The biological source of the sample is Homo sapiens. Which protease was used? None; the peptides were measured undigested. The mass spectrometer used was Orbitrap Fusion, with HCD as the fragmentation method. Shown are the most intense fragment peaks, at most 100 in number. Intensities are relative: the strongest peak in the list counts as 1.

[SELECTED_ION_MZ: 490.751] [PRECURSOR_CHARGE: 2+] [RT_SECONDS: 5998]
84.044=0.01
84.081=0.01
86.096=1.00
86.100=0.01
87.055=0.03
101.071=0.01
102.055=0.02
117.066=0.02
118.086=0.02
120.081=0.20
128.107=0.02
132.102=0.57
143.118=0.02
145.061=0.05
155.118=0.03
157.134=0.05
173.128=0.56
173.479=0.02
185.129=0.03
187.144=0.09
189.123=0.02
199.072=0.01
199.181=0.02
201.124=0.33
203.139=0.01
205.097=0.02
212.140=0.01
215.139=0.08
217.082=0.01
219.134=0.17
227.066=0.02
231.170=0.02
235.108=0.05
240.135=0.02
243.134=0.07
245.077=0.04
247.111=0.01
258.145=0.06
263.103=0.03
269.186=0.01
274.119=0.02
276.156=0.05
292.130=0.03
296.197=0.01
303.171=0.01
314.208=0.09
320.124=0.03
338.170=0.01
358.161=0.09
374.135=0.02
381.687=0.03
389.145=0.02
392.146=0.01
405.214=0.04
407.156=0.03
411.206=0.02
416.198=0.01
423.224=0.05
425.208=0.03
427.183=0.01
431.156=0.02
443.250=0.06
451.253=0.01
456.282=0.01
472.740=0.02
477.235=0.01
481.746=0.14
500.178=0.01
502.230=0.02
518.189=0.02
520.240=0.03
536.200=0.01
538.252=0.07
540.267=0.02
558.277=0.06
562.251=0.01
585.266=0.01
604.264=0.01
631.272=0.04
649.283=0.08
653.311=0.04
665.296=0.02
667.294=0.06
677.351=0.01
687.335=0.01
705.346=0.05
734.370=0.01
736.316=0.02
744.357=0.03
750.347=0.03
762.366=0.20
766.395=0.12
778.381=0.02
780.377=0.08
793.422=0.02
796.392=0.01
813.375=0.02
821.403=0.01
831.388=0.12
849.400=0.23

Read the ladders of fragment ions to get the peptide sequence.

A precursor at m/z 490.751 with charge 2+ means a neutral mass of 979.487 Da.

With water plus a proton (19.018) as the starting point, the y ladder from the C-terminus reads:
y1 132.102: +113.084 = L/I
y2 219.134: +87.032 = S
y3 276.156: +57.022 = G
y4 423.224: +147.068 = F
y5 538.252: +115.028 = D
y6 667.294: +129.042 = E
y7 780.377: +113.083 = L/I
The gap from the last y ion to the whole peptide (MH+) is 200.12, which corresponds to tentatively L/I + S, or T + V, order unknown

b series, N-terminal residue first, counted from a proton (1.007):
b2 201.124: +200.117 = tentatively L/I + S, or T + V, order unknown
b3 314.208: +113.084 = L/I
b4 443.250: +129.042 = E
b5 558.277: +115.027 = D
b6 705.346: +147.069 = F
b7 762.366: +57.020 = G
b8 849.400: +87.034 = S
What is left from the last b ion to MH+ less water: 113.08 = L/I

Sequence with mass gaps: <gap 200.117>LEDFGSL. Each L may be isoleucine.

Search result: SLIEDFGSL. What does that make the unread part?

SL accounts for the 200.117 gap (calc. 200.116).
The peptide's calculated mass is 979.486 Da.

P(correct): 99%
Fragment assignments: 86.096 is L/I immonium, 132.102 is y(1), 173.128 is a(2), 201.124 is b(2), 849.400 is b(8), 120.081 is F immonium, 762.366 is b(7), 219.134 is y(2), 481.746 is parent-H2O^2+, 831.388 is b(8)-H2O, 314.208 is b(3), 358.161 is int. IED, 780.377 is y(7), 649.283 is y(6)-H2O, 215.139 is int. IE-CO, 538.252 is y(5), 243.134 is int. IE, 258.145 is y(3)-H2O, 443.250 is b(4), 667.294 is y(6), 558.277 is b(5), 235.108 is int. DF-CO, 276.156 is y(3), 145.061 is int. GS, 423.224 is y(4), 705.346 is b(6), 405.214 is y(4)-H2O, 245.077 is int. ED, 520.240 is y(5)-H2O, 320.124 is int. DFG, 263.103 is int. DF, 407.156 is int. DFGS, 744.357 is b(7)-H2O, 292.130 is int. FGS, 205.097 is int. FG, 540.267 is b(5)-H2O, 374.135 is int. EDF-H2O, 274.119 is int. FGS-H2O, 117.066 is int. GS-CO, 102.055 is E immonium, 227.066 is int. ED-H2O, 687.335 is b(6)-H2O, 734.370 is a(7), 84.044 is E-H2O immonium, 296.197 is b(3)-H2O, 821.403 is a(8), 217.082 is int. ED-CO, 392.146 is int. EDF, 677.351 is a(6)